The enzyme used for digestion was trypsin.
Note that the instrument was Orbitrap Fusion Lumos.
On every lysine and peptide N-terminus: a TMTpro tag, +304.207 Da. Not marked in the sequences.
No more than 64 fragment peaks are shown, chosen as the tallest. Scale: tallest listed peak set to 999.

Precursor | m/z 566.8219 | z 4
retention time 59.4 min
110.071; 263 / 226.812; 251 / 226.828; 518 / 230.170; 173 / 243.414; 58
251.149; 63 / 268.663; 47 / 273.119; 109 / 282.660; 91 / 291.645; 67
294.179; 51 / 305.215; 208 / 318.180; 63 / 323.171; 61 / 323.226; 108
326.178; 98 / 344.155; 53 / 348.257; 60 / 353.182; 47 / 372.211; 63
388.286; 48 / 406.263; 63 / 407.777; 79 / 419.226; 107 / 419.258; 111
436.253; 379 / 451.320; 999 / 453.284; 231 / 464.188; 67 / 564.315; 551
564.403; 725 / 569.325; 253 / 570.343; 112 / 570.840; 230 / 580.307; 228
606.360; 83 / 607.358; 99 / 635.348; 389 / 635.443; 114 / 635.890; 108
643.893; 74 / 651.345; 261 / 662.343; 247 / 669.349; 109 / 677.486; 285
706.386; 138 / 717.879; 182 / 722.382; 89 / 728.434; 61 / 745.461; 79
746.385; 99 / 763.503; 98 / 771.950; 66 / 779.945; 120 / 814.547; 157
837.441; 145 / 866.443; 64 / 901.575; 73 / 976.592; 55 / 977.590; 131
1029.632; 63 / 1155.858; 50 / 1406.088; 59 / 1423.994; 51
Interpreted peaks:
H immonium	110.07
int SGQ	273.12
cleaved tag	305.22
int QQS	344.16
y4(2+)	407.78
y1	451.32
y2	564.40
y7-H2O(2+)	570.34
y7-NH3(2+)	570.84
b2	580.31
y8(2+)	635.89
b3	651.35
y3	677.49
b4	722.38
y10(2+)	728.43
y11(2+)	771.95
y4	814.55
b6	866.44
y5	901.58
y6	1029.63
Peptide: M(+15.99)QAASGQLQQSHLLK
Estimated confidence: very strong
Mods: oxidation on M1 | Mass error: -0.8 ppm | Share of listed intensity explained: 42%